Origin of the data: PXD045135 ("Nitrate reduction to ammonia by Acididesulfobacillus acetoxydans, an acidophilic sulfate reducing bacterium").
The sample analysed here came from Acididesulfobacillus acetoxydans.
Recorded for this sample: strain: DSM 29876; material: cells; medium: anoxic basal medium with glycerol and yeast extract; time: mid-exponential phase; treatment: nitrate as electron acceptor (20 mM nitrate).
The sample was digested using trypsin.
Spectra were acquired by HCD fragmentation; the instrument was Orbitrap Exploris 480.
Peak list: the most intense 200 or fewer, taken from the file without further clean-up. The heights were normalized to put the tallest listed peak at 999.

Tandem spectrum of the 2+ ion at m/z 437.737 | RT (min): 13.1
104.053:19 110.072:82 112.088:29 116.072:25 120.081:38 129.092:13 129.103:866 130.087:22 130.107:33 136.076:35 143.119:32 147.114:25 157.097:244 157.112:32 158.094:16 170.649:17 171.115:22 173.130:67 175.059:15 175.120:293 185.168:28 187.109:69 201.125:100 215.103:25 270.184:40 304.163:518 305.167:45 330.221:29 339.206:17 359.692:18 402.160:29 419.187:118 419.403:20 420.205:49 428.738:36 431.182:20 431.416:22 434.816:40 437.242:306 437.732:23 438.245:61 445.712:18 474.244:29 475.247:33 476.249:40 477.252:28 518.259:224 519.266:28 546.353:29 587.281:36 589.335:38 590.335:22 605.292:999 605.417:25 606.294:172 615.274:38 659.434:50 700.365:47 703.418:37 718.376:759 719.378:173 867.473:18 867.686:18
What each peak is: 112.088 is R-NH3 immonium, 129.103 is a2, 130.107 is a2 M+1, 157.097 is b2, 158.094 is y1-NH3, 173.130 is int. LS-CO, 175.120 is y1, 187.109 is int. SV, 201.125 is int. LS, 215.103 is int. VD, 270.184 is b3, 304.163 is y2, 305.167 is y2 M+1, 339.206 is b4-H2O, 359.692 is y6^2, 402.160 is y3-NH3, 419.187 is y3, 431.182 is int. SVDE, 518.259 is y4, 519.266 is y4 M+1, 587.281 is y5-H2O, 605.292 is y5, 606.294 is y5 M+1, 718.376 is y6, 719.378 is y6 M+1
Rank 1: GVLSVDER
Confidence: confident, 99%
Close rivals: none
Modified residues: none
Calculated monoisotopic mass: 873.4556 Da
Bond coverage: 6 of 7
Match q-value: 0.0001
Source protein: Spo11/DNA topoisomerase VI subunit A (DEACI_0472, A0A8S0WY96)
Position in protein: 362-369
Protein's organism: Acididesulfobacillus acetoxydans
Measured neutral mass: 873.459 Da